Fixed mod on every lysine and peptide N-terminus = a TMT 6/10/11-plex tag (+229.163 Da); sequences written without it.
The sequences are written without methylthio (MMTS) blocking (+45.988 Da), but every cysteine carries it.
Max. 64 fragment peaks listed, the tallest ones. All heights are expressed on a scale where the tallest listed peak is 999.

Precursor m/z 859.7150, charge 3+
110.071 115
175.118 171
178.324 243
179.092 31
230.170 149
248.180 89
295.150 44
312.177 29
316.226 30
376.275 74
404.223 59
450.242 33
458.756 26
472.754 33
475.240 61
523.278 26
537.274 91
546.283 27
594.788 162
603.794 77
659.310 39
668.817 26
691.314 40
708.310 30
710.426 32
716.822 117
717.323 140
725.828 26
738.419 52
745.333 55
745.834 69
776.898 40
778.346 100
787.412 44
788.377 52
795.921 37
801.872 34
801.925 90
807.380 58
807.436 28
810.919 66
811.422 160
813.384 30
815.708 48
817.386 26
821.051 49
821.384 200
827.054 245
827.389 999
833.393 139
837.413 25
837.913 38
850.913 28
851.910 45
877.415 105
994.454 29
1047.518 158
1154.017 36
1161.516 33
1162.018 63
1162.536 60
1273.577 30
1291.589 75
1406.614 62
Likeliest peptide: QRSHS(ph)HEDEDGIVSSEYHR - 0.95
PTMs: phosphorylation on S5
Elemental formula: C100[13C]4H159N33[15N]O41P
Error: -0.5 ppm
Share of listed intensity explained: 43%
Bond coverage: 11 of 18
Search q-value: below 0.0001
Neutral mass: 2576.123 Da
Order taken from the database: Q1-H4, S5-E7, G11-I12, S15-E16
Ion assignments: {"prec-98^3": 827.054, "y1": 175.118, "b8-98^2": 594.788, "y9": 1047.518, "tag ion": 230.170, "b10-98^2 13C": 717.323, "b10-98^2": 716.822, "Imm-H": 110.071, "y7": 877.415, "y6": 778.346, "b7-98^2": 537.274, "y11": 1291.589, "b11-98^2 13C": 745.834, "y12": 1406.614, "y3": 475.240, "y10": 1162.536, "b5-98^2": 404.223, "b11-98^2": 745.333, "b4": 738.419, "y2-17": 295.150, "y5": 691.314, "b9-98^2": 659.310, "b12-98^2": 801.872, "b6-98^2": 472.754, "a4": 710.426, "y11-18": 1273.577, "y2": 312.177, "b5-98": 807.436}

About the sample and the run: Source organism: Mus musculus. The protein sample was treated with trypsin for digestion. Data acquired on Orbitrap Fusion Lumos.